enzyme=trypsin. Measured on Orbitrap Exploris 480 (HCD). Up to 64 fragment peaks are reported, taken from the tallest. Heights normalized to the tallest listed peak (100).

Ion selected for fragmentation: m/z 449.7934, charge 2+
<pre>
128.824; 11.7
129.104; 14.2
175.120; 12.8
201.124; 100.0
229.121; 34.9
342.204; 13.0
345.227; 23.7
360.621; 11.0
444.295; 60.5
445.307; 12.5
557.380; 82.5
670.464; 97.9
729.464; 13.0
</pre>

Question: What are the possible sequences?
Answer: DILLVGLR
Certainty: secure
Other candidates: none

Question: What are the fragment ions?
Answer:
y(1)	175.120
a(2)	201.124
b(2)	229.121
b(3)	342.204
y(3)	345.227
y(4)	444.295
y(5)	557.380
y(6)	670.464

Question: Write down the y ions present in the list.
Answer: y1, y3, y4, y5 and y6.

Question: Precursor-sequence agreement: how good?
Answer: The deviation from the calculated m/z of 449.7897 is +8.3 ppm.

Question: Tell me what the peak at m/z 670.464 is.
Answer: m/z 670.464, ion y(6), the last 6 residues (LLVGLR), charge 1+.